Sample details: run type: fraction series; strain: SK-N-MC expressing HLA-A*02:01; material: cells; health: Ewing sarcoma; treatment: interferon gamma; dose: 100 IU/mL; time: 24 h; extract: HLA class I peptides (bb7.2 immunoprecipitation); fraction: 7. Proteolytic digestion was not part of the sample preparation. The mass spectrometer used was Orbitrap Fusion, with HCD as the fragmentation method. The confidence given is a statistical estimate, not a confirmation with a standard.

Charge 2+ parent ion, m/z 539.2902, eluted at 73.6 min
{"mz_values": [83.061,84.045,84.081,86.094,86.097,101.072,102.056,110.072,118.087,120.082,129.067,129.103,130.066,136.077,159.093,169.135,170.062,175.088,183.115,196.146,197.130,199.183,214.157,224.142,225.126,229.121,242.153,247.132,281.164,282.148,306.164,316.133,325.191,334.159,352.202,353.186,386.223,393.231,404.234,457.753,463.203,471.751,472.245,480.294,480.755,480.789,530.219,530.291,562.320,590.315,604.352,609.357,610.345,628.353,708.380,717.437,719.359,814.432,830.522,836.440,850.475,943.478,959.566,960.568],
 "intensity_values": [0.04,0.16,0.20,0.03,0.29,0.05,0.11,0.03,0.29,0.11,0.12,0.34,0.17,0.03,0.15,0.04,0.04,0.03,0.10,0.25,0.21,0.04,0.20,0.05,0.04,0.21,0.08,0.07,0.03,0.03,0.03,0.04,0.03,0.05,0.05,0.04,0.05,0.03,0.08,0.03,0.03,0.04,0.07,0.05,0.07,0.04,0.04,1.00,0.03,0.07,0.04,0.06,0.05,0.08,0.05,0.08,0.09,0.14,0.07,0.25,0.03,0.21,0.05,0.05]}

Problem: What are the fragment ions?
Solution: y1 = 118.087, y2 = 247.132, y5 = 708.380, y7 = 836.440, b2 = 242.153, b8++ = 480.755, y2-H2O = 229.121, b2-H2O = 224.142, b2-NH3 = 225.126, b3-H2O = 281.164, b3-NH3 = 282.148, b4-H2O = 352.202, b4-NH3 = 353.186, b5-H2O = 480.294, b6-NH3 = 628.353, b7-NH3 = 814.432, b8-NH3 = 943.478, b8-H2O++ = 471.751, b8-NH3++ = 472.245, a1 = 101.072, a2 = 214.157, prec-H2O++ = 530.291, GA internal = 129.067, FW-CO internal = 306.164, WE internal = 316.133, FW internal = 334.159, GAKF internal = 404.234, FWE internal = 463.203, immonium E-H2O = 84.045, immonium K-NH3 = 84.081, immonium L/I = 86.097, immonium E = 102.056, immonium F = 120.082, immonium W = 159.093

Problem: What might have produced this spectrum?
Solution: QIGAKFWEV
Posterior probability: 0.99

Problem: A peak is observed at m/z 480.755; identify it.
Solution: The ion at m/z 480.755 is b8++, corresponding to the first 8 residues (QIGAKFWE), charge 2+.

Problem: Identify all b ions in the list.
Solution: b2 and b8.

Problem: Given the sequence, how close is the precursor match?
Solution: That is an error of +0.3 ppm, since the calculated m/z is 539.2900.